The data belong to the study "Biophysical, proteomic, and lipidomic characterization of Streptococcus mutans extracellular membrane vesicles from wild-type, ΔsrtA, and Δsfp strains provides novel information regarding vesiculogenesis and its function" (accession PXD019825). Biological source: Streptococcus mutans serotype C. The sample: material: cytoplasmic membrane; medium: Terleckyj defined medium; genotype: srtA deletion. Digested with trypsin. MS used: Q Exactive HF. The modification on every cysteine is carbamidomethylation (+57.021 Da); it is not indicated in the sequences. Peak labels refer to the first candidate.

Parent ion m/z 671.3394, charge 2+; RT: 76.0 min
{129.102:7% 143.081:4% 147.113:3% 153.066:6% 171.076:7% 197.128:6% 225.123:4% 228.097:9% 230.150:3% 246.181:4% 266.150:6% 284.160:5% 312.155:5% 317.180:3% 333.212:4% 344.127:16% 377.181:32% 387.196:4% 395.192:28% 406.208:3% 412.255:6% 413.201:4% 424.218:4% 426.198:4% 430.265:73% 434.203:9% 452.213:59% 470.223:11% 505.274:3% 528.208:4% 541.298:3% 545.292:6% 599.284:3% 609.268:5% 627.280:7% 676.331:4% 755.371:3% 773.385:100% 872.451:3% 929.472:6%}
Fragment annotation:
129.102	y(1)-H2O
147.113	y(1)
197.128	a(2)
225.123	b(2)
246.181	y(2)
284.160	a(3)
312.155	b(3)
333.212	y(3)
344.127	internal PMD
387.196	y(7)^2
395.192	b(4)-H2O
412.255	y(4)-H2O
413.201	b(4)
430.265	y(4)
452.213	b(5)-H2O
470.223	b(5)
528.208	internal PMDPS
545.292	y(5)
627.280	internal PMDPSV
676.331	y(6)
755.371	y(7)-H2O
773.385	y(7)
872.451	y(8)
929.472	y(9)
Peptide: (-17.03)-QISTGVPMDPSVK
P(correct): 0.99
Elemental formula: C58H96N14O20S | Calculated mass: 1340.6646 Da | Mass error: -0.3 ppm | Share of listed intensity explained: 78% | Backbone bonds with an ion: 11 of 12 | Measured neutral mass: 1340.664 Da